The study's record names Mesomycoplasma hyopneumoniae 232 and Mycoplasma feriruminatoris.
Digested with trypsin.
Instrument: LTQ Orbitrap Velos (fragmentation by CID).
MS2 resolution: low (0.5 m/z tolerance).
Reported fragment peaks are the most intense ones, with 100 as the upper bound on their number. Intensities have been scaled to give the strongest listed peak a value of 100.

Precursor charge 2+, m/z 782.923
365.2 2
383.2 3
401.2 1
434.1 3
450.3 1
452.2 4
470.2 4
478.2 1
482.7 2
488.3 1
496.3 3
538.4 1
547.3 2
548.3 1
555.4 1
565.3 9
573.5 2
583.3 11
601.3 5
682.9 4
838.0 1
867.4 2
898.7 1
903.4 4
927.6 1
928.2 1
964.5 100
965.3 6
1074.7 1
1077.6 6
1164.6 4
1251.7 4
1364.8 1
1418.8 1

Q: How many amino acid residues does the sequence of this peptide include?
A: 15 amino acid residues.

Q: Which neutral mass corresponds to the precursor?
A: (m/z − 1.00728) × 2 = 1563.831 Da.

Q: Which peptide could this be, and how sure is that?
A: TVLSSIPSC(cam)AVFGVK (near certain, 99%)

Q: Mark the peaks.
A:
b(4)-H2O 383.2
y(8) 2+ 434.1
y(4) 450.3
b(5)-H2O 470.2
b(5) 488.3
a(6) 573.5
b(6)-H2O or y(11) 2+ 583.3
b(6) 601.3
y(13) 2+ 682.9
y(9) 964.5
y(9) M+1 965.3
y(10) 1077.6
y(11) 1164.6
y(12) 1251.7